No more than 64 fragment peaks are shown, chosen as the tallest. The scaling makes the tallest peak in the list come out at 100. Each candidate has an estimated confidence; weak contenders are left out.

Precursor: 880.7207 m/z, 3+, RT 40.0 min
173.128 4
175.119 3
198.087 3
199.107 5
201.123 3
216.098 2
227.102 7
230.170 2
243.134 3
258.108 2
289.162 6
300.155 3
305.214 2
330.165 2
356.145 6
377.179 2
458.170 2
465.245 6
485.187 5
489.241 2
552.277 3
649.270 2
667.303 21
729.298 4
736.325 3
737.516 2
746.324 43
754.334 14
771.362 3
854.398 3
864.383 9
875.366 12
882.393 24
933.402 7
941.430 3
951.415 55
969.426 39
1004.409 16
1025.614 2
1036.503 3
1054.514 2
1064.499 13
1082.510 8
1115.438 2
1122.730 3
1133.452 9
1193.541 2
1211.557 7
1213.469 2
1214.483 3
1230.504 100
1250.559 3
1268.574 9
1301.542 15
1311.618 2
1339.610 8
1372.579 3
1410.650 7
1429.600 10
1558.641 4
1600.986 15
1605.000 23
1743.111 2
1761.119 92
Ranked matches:
#1 [+304.2071]-C[+57.0215]SDSQSLEGAAPEEEPC[+57.0215]AENR | 0.99
PTMs: a TMTpro tag on the N-terminus, carbamidomethylation on C1 and carbamidomethylation on C17; Elemental formula: C98[13C]7H167N29[15N]2O44S2; Matched intensity: 77%; Cleavages seen: 19 of 20; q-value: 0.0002; From protein: TP53-binding protein 1 (Tp53bp1, F1M842); Residues: 782-802; Taxon: Rattus norvegicus
Ion assignments: y1 = 175.119 | y2 = 289.162 | y4 = 489.241 | y5 = 649.270 | y6 = 746.324 | y7 = 875.366 | y8 = 1004.409 | y9 = 1133.452 | y10 = 1230.504 | y11 = 1301.542 | y12 = 1372.579 | y13 = 1429.600 | y14 = 1558.641 | b1 = 465.245 | b2 = 552.277 | b3 = 667.303 | b4 = 754.334 | b5 = 882.393 | b6 = 969.426 | b7 = 1082.510 | b8 = 1211.557 | b9 = 1268.574 | b10 = 1339.610 | b11 = 1410.650 | y6-NH3 = 729.298 | y9-H2O = 1115.438 | y10-NH3 = 1213.469 | b4-H2O = 736.325 | b5-H2O = 864.383 | b6-H2O = 951.415 | b7-H2O = 1064.499 | b8-H2O = 1193.541 | b9-H2O = 1250.559 | a5 = 854.398 | a6 = 941.430 | a7 = 1054.514 | a10 = 1311.618 | SL-CO internal = 173.128 | SQ-H2O internal = 198.087 | PE-CO internal = 199.107 | SL internal = 201.123 | SQ internal = 216.098 | PE internal = 227.102 | LE internal = 243.134 | EGA internal = 258.108 | LEG internal = 300.155 | SLE internal = 330.165 | PEE internal = 356.145 | EPC[+57.0215]A internal = 458.170 | PEEE internal = 485.187 | whole tag = 305.214

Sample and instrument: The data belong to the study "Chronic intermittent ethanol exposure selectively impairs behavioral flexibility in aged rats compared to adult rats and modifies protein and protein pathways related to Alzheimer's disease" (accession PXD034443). Taxonomy: Rattus norvegicus. Cleavage enzyme: trypsin. The instrument used was Q Exactive HF.